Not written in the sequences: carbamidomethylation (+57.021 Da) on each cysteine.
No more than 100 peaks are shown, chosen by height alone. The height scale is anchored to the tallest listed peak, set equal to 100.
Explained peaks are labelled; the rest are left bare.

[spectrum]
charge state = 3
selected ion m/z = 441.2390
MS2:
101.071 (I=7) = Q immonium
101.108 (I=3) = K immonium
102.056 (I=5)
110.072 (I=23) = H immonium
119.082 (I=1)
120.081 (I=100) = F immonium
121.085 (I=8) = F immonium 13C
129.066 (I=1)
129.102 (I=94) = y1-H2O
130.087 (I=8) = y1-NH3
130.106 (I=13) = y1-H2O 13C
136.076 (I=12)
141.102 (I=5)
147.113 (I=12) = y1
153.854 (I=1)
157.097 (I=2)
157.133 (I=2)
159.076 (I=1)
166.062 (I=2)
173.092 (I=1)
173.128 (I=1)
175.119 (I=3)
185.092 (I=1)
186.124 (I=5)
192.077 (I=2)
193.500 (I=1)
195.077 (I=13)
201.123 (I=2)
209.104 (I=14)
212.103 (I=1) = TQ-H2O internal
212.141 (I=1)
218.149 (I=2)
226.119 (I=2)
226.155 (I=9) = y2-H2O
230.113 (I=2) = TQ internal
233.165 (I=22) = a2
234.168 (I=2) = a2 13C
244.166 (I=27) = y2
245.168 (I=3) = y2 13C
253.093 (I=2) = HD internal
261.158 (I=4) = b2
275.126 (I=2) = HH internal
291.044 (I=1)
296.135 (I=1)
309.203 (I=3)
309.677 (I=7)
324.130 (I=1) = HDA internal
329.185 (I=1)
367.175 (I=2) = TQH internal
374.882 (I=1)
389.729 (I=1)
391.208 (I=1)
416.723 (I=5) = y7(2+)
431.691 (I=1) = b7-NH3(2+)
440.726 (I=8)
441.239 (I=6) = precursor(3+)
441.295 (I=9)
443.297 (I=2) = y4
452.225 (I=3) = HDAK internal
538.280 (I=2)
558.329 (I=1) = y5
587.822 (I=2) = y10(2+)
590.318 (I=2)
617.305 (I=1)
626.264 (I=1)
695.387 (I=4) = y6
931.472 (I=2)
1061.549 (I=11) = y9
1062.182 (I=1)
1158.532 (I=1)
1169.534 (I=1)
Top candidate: FLTQHHDAKPK
Certainty: 99%
Theoretical neutral mass: 1320.6939 Da
Precursor error: +1.0 ppm
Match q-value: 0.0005
Source protein: Angiogenin (Ang, P21570)
Observed mass: 1320.695 Da

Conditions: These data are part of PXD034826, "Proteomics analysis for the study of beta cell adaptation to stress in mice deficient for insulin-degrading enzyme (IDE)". This one is from Mus musculus. The protein sample was treated with trypsin for digestion. Instrument | timsTOF. Note that fragments of known charge are reported as if singly charged.